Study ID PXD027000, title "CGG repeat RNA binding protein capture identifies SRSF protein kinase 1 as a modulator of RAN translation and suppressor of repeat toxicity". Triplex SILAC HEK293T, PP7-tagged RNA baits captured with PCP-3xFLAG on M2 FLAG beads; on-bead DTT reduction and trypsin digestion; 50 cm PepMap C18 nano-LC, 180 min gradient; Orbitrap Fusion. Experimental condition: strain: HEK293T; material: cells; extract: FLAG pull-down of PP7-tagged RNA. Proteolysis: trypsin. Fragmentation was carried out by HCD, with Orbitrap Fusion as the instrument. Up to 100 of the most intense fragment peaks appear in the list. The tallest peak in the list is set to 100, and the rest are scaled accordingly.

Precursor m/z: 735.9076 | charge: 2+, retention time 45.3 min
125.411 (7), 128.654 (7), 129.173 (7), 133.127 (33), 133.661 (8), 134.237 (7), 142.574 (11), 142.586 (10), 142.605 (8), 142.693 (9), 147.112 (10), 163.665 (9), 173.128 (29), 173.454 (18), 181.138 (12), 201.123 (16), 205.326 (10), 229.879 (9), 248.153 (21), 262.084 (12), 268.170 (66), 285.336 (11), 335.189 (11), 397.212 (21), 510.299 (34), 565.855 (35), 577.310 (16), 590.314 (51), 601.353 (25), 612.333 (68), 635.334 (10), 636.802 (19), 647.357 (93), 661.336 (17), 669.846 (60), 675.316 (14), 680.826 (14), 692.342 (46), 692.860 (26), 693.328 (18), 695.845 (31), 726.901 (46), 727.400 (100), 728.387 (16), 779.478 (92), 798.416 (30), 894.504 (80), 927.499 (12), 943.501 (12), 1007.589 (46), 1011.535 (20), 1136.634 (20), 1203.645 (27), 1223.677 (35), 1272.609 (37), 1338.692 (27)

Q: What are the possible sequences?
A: {"K[+4.0251]DSELDK[+4.0251]HLESR[+6.0201]": "almost certain, 99%"}

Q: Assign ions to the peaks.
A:
727.400 parent-NH3++
647.357 y5
779.478 y6
894.504 y7
612.333 y10++
268.170 y2
669.846 y11++
726.901 parent-H2O++
692.342 b6
1007.589 y8
1223.677 y10
510.299 y4
1203.645 b10
1338.692 y11
248.153 b2
397.212 y3
1136.634 y9
661.336 y11-NH3++
577.310 b5
675.316 b6-NH3
181.138 y1
943.501 b8-H2O
335.189 b3

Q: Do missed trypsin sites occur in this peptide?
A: It has none.

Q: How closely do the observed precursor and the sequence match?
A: The error is -1.0 ppm, given a calculated m/z of 735.9083.

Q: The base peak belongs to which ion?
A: The peak at m/z 727.400 belongs to parent-NH3++, i.e. the whole peptide after loss of ammonia.

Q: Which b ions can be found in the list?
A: b2, b3, b5, b6 and b10.